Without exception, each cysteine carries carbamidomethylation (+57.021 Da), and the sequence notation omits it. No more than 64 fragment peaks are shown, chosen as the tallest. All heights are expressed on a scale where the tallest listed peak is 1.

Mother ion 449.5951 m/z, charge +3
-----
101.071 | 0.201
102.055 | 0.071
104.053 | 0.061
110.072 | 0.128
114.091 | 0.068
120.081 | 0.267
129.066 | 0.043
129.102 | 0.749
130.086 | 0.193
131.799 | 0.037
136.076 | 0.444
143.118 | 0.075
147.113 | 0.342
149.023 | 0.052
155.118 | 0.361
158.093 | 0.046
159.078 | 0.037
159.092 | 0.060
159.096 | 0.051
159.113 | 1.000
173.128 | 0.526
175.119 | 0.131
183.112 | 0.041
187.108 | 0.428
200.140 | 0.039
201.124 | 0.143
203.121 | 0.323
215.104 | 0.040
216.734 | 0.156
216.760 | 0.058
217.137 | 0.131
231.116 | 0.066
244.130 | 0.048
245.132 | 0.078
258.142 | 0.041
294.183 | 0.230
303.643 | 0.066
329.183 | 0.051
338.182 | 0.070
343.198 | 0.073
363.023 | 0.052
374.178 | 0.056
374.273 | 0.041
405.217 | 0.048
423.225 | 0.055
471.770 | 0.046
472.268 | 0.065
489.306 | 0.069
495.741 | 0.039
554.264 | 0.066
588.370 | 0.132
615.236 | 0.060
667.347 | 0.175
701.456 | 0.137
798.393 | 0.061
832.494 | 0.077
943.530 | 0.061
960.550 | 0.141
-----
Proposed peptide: SVTVQMLVDKVK, 99%
Mods: none
Chemical formula: C59H107N15O18S
Calculated mass: 1345.7639 Da
Species: Streptococcus mutans
Measured neutral mass: 1345.763 Da
Stretches of unproven order: S1-V2, T3-V4, K10-V11
Marked peaks: 101.071 = immonium Q; 104.053 = immonium M; 129.102 = y1-H2O; 130.086 = y1-NH3; 147.113 = y1; 159.113 = a2; 187.108 = b2; 329.183 = internal-TVQ; 343.198 = internal-VDK; 374.273 = y3; 471.770 = y8-H2O^2; 489.306 = y4; 588.370 = y5; 701.456 = y6; 832.494 = y7; 943.530 = y8-NH3; 960.550 = y8
Likely co-fragmented peptide: VMLMEFK [z=2] - 231.116 = b2; 294.183 = y2; 423.225 = y3; 554.264 = y4; 667.347 = y5; 798.393 = y6

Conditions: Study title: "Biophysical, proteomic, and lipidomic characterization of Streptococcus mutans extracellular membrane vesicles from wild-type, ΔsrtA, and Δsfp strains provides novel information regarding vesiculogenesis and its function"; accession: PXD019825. Source species: Streptococcus mutans serotype C. The sample: material: cytoplasmic membrane; medium: Terleckyj defined medium; genotype: srtA deletion. The proteins were cleaved with trypsin. The instrument was Q Exactive HF.